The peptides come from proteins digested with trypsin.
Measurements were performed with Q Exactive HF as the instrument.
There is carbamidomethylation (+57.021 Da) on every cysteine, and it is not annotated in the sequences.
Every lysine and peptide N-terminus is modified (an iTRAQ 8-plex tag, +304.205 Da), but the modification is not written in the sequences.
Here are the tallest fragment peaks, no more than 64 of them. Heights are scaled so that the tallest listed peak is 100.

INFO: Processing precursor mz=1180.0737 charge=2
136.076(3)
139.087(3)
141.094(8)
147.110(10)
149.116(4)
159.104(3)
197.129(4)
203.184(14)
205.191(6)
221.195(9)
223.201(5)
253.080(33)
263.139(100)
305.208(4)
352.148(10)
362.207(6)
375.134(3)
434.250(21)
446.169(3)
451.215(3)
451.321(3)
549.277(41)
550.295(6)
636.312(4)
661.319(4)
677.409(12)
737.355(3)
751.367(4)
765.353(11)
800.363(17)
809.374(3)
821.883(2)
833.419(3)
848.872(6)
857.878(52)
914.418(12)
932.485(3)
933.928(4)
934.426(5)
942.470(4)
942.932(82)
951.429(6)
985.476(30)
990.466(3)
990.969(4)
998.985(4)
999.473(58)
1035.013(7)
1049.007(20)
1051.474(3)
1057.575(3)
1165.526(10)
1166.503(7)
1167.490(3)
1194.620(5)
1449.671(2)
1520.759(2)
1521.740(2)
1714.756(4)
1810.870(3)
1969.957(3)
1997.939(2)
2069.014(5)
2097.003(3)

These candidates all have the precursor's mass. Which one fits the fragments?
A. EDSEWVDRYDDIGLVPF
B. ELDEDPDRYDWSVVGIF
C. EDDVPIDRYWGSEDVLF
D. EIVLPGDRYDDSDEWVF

A, i.e. EDSEWVDRYDDIGLVPF.

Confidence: very strong, 99%
Assigned peaks: Imm-Y = 136.076, int(VP) = 197.129, y2 = 263.139, y3 = 362.207, b1 = 434.250, b2 = 549.277, b3 = 636.312, b8++ = 661.319, b4 = 765.353, b10++ = 800.363, b11-H2O++ = 848.872, b11++ = 857.878, b12++ = 914.418, b13-H2O++ = 933.928, b13-NH3++ = 934.426, b13++ = 942.932, b5 = 951.429, b14-H2O++ = 990.466, b14-NH3++ = 990.969, b14++ = 999.473, b15++ = 1049.007, b7 = 1165.526, y10 = 1194.620, b11 = 1714.756, y15 = 1810.870, b14 = 1997.939, a15 = 2069.014, b15 = 2097.003